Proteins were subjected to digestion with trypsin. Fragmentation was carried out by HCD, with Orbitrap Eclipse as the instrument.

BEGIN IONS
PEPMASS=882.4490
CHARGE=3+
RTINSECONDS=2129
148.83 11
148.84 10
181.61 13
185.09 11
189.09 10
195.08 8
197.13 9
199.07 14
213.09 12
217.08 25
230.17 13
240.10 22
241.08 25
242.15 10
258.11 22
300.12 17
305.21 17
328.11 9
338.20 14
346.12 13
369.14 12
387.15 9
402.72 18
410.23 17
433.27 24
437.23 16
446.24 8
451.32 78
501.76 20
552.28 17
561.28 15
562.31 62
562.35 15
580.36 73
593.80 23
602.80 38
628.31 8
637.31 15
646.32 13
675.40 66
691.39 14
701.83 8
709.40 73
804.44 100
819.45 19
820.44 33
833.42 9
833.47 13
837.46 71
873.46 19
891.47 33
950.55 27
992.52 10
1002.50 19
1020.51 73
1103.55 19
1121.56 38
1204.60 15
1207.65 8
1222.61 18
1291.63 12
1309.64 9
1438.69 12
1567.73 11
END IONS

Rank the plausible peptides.
* [+304.2071]-QEIESETTSEEQIQEEK[+304.2071] [very strong, 99%]

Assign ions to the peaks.
189.09: internal TS
199.07: internal ES-H2O
217.08: internal ES
240.10: internal EQ-H2O
242.15: internal QI
258.11: internal EQ
305.21: cleaved tag
328.11: internal ESE-H2O
346.12: internal ESE
369.14: internal EEQ-H2O
387.15: internal EEQ
410.23: y4-H2O++
433.27: b1+
451.32: y1+
562.31: b2+
562.35: y2-H2O+
580.36: y2+
675.40: b3+
691.39: y3-H2O+
709.40: y3+
804.44: b4+
819.45: y4-H2O+
820.44: y4-NH3+
837.46: y4+
873.46: b5-H2O+
891.47: b5+
950.55: y5+
992.52: a6+
1002.50: b6-H2O+
1020.51: b6+
1103.55: b7-H2O+
1121.56: b7+
1204.60: b8-H2O+
1207.65: y7+
1222.61: b8+
1291.63: b9-H2O+
1309.64: b9+
1438.69: b10+
1567.73: b11+

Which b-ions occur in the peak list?
b1, b2, b3, b4, b5, b6, b7, b8, b9, b10 and b11.